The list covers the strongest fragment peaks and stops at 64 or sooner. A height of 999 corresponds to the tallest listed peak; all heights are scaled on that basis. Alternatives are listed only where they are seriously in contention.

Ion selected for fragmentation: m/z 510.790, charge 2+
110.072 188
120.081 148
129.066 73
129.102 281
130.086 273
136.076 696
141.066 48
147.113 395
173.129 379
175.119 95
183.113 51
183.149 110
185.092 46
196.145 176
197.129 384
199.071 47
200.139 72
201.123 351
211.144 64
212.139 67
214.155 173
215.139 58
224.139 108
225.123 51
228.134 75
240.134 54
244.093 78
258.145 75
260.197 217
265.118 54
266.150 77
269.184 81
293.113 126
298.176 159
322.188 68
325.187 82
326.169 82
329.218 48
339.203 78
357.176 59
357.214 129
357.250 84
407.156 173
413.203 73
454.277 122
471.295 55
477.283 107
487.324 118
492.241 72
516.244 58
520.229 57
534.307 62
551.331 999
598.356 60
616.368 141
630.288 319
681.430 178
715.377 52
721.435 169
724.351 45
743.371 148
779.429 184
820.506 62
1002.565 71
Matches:
- QLYENILK (very strong, 99%)
PTMs: none
Molecular formula: C47H77N11O14
Calculated mass: 1019.5651 Da
Explained intensity: 37%
Backbone bonds with an ion: 5 of 7
Matched peaks: y1-H2O 129.102 | y1-NH3 130.086 | Y immonium 136.076 | y1 147.113 | a2 214.155 | b2-H2O 224.139 | b2-NH3 225.123 | y2 260.197 | int(ENI) 357.176 | int(YEN) 407.156 | y4 487.324 | b4-H2O 516.244 | y5-H2O 598.356 | y5 616.368 | b5-H2O 630.288 | b6-H2O 743.371 | y6 779.429

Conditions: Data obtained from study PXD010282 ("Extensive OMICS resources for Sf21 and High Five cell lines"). Organisms in this study: Spodoptera frugiperda and Trichoplusia ni. Sample details: strain: Sf21; material: cells; extract: tryptic peptides, high pH reversed-phase prefractionated; method: MaxQuant Andromeda peak list, HCD FTMS. Proteolytic enzyme: trypsin. Fragments with a clear isotope pattern were recalculated as singly charged ions.